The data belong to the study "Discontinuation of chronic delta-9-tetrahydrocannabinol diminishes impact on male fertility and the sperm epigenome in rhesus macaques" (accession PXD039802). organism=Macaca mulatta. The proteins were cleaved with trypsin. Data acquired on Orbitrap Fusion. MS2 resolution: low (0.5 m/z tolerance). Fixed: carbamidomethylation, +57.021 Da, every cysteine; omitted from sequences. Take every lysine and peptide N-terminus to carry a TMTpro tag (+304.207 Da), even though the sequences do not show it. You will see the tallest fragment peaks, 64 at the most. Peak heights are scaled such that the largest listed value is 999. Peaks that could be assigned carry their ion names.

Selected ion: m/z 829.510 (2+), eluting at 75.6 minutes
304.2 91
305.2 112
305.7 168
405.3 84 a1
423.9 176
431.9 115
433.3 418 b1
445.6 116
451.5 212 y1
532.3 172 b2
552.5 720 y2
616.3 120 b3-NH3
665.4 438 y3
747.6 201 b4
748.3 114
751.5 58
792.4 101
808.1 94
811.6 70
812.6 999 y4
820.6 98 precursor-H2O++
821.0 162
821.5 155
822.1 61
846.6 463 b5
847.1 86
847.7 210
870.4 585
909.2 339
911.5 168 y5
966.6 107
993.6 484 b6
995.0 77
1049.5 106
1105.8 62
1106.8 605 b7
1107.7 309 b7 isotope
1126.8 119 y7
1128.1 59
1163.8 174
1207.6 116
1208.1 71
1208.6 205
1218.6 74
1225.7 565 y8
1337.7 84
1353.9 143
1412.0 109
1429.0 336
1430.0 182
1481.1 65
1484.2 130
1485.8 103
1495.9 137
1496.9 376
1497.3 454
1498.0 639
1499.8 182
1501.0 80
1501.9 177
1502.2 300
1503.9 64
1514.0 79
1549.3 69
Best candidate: QVTNVFITK (secure, 99%)
Modified residues: only the fixed ones; Calculated monoisotopic mass: 1657.0060 Da; Cleavages seen: 7 of 8; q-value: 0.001; Residues the ladder does not order: T3-N4